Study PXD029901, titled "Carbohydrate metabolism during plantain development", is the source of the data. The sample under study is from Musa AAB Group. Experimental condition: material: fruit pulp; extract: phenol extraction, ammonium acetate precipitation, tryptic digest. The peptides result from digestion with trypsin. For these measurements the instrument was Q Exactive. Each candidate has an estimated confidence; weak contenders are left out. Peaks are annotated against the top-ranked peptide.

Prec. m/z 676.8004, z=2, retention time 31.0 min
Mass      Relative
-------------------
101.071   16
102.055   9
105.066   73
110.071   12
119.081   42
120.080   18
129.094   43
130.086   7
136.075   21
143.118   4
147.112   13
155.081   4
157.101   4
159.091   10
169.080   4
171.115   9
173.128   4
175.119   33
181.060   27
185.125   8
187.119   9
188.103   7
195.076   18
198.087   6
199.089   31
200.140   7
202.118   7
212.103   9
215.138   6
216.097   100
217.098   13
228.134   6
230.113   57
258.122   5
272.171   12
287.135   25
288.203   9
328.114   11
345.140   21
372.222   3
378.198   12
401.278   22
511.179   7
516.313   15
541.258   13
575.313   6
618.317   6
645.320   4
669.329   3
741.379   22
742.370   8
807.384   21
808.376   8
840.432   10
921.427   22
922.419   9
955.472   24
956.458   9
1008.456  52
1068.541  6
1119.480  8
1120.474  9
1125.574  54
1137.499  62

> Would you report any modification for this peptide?
Yes. Modification(s): carbamidomethylation on C7.

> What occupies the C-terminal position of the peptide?
Arginine (R).

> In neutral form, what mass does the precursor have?
1351.586 Da [(m/z − 1.00728) × 2].

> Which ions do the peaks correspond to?
101.071: Q immonium, 102.055: E immonium, 175.119: y1, 188.103: a2, 198.087: b2-H2O, 216.097: b2, 288.203: y2, 328.114: b3-NH3, 345.140: b3, 516.313: y4, 807.384: y6, 921.427: y7, 1008.456: y8, 1119.480: y9-H2O, 1120.474: y9-NH3, 1137.499: y9

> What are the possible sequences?
SQESNMC(cam)DLLR
P(correct): 99%

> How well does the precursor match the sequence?
We calculate m/z 676.8003, so the error is +0.2 ppm.

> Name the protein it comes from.
Alcohol dehydrogenase 1 (adh1, X2FSC5), residues 80 to 90 (other genes whose proteins hold it: 6).